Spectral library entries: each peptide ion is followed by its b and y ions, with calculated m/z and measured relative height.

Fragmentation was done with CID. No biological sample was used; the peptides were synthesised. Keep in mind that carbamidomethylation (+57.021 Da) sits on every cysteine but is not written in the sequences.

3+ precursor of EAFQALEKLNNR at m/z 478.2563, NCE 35
[145.085,1] (y2²⁺)
[175.119,1] (y1)
[201.087,1] (b2)
[202.106,2] (y3²⁺)
[258.648,4] (y4²⁺)
[289.162,9] (y2)
[322.696,1] (y5²⁺)
[348.155,2] (b3)
[387.217,63] (y6²⁺)
[403.205,66] (y3)
[443.759,100] (y7²⁺)
[459.240,7] (b8²⁺)
[479.277,4] (y8²⁺)
[516.289,30] (y4)
[543.307,81] (y9²⁺)
[547.251,1] (b5)
[572.803,1] (b10²⁺)
[616.841,40] (y10²⁺)
[629.825,1] (b11²⁺)
[644.384,11] (y5)
[652.359,1] (y11²⁺)
[660.335,1] (b6)
[773.426,9] (y6)
[789.378,1] (b7)
[886.510,1] (y7)
[917.473,1] (b8)
[957.548,1] (y8)
[1030.557,1] (b9)

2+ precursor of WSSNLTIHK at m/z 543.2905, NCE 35
[249.655,1] (y4²⁺)
[274.119,21] (b2)
[284.172,15] (y2)
[361.151,2] (b3)
[363.219,1] (y6²⁺)
[406.735,20] (y7²⁺)
[450.251,11] (y8²⁺)
[470.238,4] (b8²⁺)
[475.194,5] (b4)
[498.303,39] (y4)
[588.278,11] (b5)
[611.388,13] (y5)
[689.325,4] (b6)
[725.430,19] (y6)
[802.409,5] (b7)
[812.462,100] (y7)
[899.495,37] (y8)
[939.468,34] (b8)

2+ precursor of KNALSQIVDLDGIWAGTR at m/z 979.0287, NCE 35
[276.167,1] (y2)
[314.182,1] (b3)
[333.188,4] (y3)
[404.225,7] (y4)
[427.266,5] (b4)
[485.272,1] (b9²⁺)
[514.298,4] (b5)
[552.278,1] (y10²⁺)
[590.305,30] (y5)
[599.327,1] (b11²⁺)
[642.357,6] (b6)
[658.354,1] (y12²⁺)
[684.380,1] (b13²⁺)
[703.389,4] (y6)
[722.383,1] (y13²⁺)
[755.441,16] (b7)
[760.410,100] (y7)
[777.420,1] (b14²⁺)
[822.441,1] (y15²⁺)
[841.449,2] (b16²⁺)
[854.509,18] (b8)
[875.437,28] (y8)
[914.981,1] (y17²⁺)
[969.536,26] (b9)
[988.521,43] (y9)
[1082.620,10] (b10)
[1103.548,49] (y10)
[1197.647,37] (b11)
[1202.616,64] (y11)
[1254.669,2] (b12)
[1315.700,28] (y12)
[1367.753,12] (b13)
[1443.759,11] (y13)
[1530.791,24] (y14)
[1553.832,3] (b14)
[1624.869,4] (b15)
[1643.875,5] (y15)
[1681.891,1] (b16)
[1714.912,5] (y16)
[1782.938,1] (b17)
[1828.955,2] (y17)

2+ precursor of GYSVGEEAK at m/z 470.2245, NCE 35
[147.113,6] (y1)
[218.150,6] (y2)
[221.092,27] (b2)
[267.132,1] (y5²⁺)
[308.124,15] (b3)
[316.666,1] (y6²⁺)
[347.193,13] (y3)
[360.182,7] (y7²⁺)
[407.193,18] (b4)
[441.714,11] (y8²⁺)
[464.214,1] (b5)
[476.235,5] (y4)
[533.257,67] (y5)
[593.257,10] (b6)
[632.325,28] (y6)
[719.357,100] (y7)
[722.299,4] (b7)
[793.336,14] (b8)

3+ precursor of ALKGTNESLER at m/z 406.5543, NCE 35
[157.115,29] (b3²⁺)
[175.119,14] (y1)
[185.128,32] (b2)
[209.126,10] (y3²⁺)
[236.150,1] (b5²⁺)
[252.642,23] (y4²⁺)
[293.171,10] (b6²⁺)
[304.162,56] (y2)
[313.223,6] (b3)
[317.164,6] (y5²⁺)
[357.693,74] (b7²⁺)
[370.245,6] (b4)
[374.185,10] (y6²⁺)
[417.246,88] (y3)
[453.220,5] (y8²⁺)
[457.751,10] (b9²⁺)
[471.293,9] (b5)
[504.278,100] (y4)
[517.267,99] (y9²⁺)
[522.272,4] (b10²⁺)
[573.809,9] (y10²⁺)
[585.336,14] (b6)
[633.320,8] (y5)
[714.378,14] (b7)
[747.363,1] (y6)
[801.410,3] (b8)
[848.411,1] (y7)
[905.432,1] (y8)
[914.494,1] (b9)

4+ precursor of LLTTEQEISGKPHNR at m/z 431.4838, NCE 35
[145.085,1] (y2²⁺)
[175.096,1] (y4³⁺)
[175.119,1] (y1)
[227.175,8] (b2)
[262.140,1] (y4²⁺)
[265.812,1] (y7³⁺)
[289.162,1] (y2)
[303.507,6] (y8³⁺)
[326.188,1] (y5²⁺)
[328.223,2] (b3)
[346.521,2] (y9³⁺)
[354.699,6] (y6²⁺)
[389.207,3] (y10³⁺)
[398.215,48] (y7²⁺)
[426.221,1] (y3)
[454.757,24] (y8²⁺)
[465.904,4] (y12³⁺)
[478.924,1] (b13³⁺)
[499.587,100] (y13³⁺)
[519.278,6] (y9²⁺)
[523.274,2] (y4)
[537.281,7] (y14³⁺)
[558.313,2] (b5)
[583.307,2] (y10²⁺)
[647.829,4] (y11²⁺)
[649.354,1] (b12²⁺)
[651.369,1] (y5)
[686.372,2] (b6)
[698.352,1] (y12²⁺)
[708.390,1] (y6)
[717.883,1] (b13²⁺)
[815.415,5] (b7)
[928.499,1] (b8)

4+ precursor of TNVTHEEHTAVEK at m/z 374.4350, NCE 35
[147.113,2] (y1)
[188.116,1] (y3²⁺)
[216.098,13] (b2)
[223.634,1] (y4²⁺)
[271.808,1] (y7³⁺)
[274.158,4] (y5²⁺)
[276.155,1] (y2)
[277.140,4] (b5²⁺)
[314.822,2] (y8³⁺)
[315.166,2] (b3)
[316.811,1] (b8³⁺)
[341.661,1] (b6²⁺)
[342.687,1] (y6²⁺)
[350.493,5] (b9³⁺)
[374.172,1] (b10³⁺)
[375.224,1] (y3)
[394.191,22] (y10³⁺)
[407.195,3] (b11³⁺)
[407.209,3] (y7²⁺)
[416.214,1] (b4)
[427.214,100] (y11³⁺)
[446.261,3] (y4)
[465.228,53] (y12³⁺)
[471.730,3] (y8²⁺)
[474.712,3] (b8²⁺)
[525.236,1] (b9²⁺)
[540.259,4] (y9²⁺)
[547.309,2] (y5)
[553.273,1] (b5)
[560.755,1] (b10²⁺)
[590.783,10] (y10²⁺)
[610.289,2] (b11²⁺)
[640.318,1] (y11²⁺)
[682.315,1] (b6)
[684.367,1] (y6)
[811.358,1] (b7)
[813.410,1] (y7)
[942.453,1] (y8)

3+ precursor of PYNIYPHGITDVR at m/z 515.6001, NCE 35
[175.119,3] (y1)
[195.111,1] (y3²⁺)
[261.123,6] (b2)
[274.187,60] (y2)
[302.177,1] (y5²⁺)
[375.166,5] (b3)
[389.214,1] (y3)
[399.217,3] (y7²⁺)
[443.216,7] (b7²⁺)
[447.743,3] (y8²⁺)
[471.727,3] (b8²⁺)
[488.250,5] (b4)
[490.262,2] (y4)
[528.269,2] (b9²⁺)
[529.275,5] (y9²⁺)
[578.793,1] (b10²⁺)
[585.817,5] (y10²⁺)
[603.346,2] (y5)
[636.306,100] (b11²⁺)
[642.838,17] (y11²⁺)
[651.314,5] (b5)
[660.367,9] (y6)
[724.370,13] (y12²⁺)
[748.366,1] (b6)
[797.426,1] (y7)
[885.425,1] (b7)
[894.479,5] (y8)
[942.447,1] (b8)
[1055.531,1] (b9)
[1057.542,1] (y9)
[1156.579,1] (b10)
[1170.627,1] (y10)

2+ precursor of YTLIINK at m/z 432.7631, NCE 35
[147.113,1] (y1)
[244.166,1] (y4²⁺)
[261.156,4] (y2)
[265.118,35] (b2)
[300.708,1] (y5²⁺)
[351.231,1] (y6²⁺)
[374.240,16] (y3)
[378.202,3] (b3)
[487.324,22] (y4)
[491.286,7] (b4)
[600.408,100] (y5)
[604.370,2] (b5)
[701.456,12] (y6)
[718.413,1] (b6)